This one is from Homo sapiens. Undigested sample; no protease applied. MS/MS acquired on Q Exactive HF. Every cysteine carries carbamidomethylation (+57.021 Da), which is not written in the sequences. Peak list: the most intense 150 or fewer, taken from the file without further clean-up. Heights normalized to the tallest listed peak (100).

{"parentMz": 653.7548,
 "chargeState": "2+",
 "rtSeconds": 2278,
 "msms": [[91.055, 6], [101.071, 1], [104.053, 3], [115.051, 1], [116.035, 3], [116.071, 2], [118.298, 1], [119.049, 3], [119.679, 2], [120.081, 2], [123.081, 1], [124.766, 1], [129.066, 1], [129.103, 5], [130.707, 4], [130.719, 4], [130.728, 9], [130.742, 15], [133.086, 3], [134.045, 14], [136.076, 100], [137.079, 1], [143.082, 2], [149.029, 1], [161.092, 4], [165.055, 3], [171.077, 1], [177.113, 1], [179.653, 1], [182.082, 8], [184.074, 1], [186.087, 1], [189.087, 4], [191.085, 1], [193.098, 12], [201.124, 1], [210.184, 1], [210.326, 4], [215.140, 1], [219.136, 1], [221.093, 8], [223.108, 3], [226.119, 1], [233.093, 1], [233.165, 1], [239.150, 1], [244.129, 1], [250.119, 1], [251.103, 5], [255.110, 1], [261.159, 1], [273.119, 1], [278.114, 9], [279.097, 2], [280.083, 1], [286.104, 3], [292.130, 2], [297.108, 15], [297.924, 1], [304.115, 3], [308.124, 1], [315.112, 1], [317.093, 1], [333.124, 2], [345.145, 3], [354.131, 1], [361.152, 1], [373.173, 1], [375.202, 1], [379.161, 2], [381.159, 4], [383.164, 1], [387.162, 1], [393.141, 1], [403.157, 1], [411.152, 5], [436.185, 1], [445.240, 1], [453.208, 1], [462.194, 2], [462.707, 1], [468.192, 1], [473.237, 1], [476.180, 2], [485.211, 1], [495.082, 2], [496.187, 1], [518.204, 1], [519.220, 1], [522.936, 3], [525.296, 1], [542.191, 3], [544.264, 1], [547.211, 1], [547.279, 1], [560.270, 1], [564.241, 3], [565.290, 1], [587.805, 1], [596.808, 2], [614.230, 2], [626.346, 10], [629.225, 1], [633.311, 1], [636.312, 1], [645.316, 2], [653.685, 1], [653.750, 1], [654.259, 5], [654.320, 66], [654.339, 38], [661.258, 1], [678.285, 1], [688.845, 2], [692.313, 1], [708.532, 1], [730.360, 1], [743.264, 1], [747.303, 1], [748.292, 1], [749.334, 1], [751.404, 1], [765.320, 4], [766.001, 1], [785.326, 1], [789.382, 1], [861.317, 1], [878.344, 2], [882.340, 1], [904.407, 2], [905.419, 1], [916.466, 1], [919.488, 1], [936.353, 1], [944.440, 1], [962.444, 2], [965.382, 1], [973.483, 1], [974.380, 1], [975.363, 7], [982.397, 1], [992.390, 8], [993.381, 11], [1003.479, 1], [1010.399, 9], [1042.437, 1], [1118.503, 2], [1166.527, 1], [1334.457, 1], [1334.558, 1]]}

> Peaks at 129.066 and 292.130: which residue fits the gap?
Delta = 163.064; match: tyrosine (Y) (residue mass 163.063).

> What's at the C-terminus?
D, aspartate.

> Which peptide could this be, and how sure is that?
AGYSGQNSMGGYD
Estimated confidence: 0.99
Could also be: none found

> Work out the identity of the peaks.
y(1) at 134.045, y(2) at 297.108, y(3) at 354.131, y(4) at 411.152, y(5) at 542.191, y(6) at 629.225, y(7) at 743.264, b(2) at 129.066, b(3) at 292.130, b(4) at 379.161, b(5) at 436.185, b(6) at 564.241, b(7) at 678.285, b(8) at 765.320, b(11) at 1010.399, y(1)-H2O at 116.035, y(2)-H2O at 279.097, y(4)-H2O at 393.141, b(4)-H2O at 361.152, b(6)-NH3 at 547.211, b(7)-NH3 at 661.258, b(8)-H2O at 747.303, b(8)-NH3 at 748.292, b(9)-H2O at 878.344, b(10)-NH3 at 936.353, b(11)-H2O at 992.390, b(11)-NH3 at 993.381, a(2) at 101.071, p++ at 653.750, int(GG) at 115.051, int(GQ) at 186.087, int(GY-CO) at 193.098, int(GY) at 221.093, int(YS-CO) at 223.108, int(YS-H2O) at 233.093, int(YS) at 251.103, int(SGQ-H2O) at 255.110, int(SGQ) at 273.119, int(GGY) at 278.114, int(GYS) at 308.124, int(NSM-H2O) at 315.112, int(NSM) at 333.124, int(SGQN) at 387.162, immonium M at 104.053, immonium Y at 136.076, immonium Y isotope at 137.079

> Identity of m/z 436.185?
That peak, m/z 436.185, is b(5): the first 5 residues (AGYSG), charge 1+.

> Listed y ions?
y1, y2, y3, y4, y5, y6 and y7.

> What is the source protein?
Heterogeneous nuclear ribonucleoprotein F (HNRNPF, P52597), residues 403 to 415.

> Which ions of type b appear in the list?
b2, b3, b4, b5, b6, b7, b8 and b11.